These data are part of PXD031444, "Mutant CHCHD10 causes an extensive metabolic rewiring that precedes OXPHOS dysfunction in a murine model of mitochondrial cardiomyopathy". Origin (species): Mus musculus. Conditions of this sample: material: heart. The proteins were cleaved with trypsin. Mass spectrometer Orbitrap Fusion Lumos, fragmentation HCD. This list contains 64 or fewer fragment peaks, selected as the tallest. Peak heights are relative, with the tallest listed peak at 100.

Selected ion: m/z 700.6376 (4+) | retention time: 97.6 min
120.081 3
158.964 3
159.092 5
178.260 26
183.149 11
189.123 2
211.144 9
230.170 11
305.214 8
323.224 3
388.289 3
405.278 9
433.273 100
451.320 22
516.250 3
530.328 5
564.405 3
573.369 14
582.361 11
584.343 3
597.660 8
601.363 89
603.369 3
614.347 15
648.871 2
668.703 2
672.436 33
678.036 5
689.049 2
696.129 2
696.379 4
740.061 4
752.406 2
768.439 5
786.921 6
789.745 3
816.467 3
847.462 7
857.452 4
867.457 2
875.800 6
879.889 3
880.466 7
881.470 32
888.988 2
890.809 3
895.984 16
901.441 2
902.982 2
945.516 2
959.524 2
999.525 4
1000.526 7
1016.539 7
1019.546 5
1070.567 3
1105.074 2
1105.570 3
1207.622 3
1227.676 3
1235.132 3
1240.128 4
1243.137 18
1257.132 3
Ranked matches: unknown
Observed mass: 2798.521 Da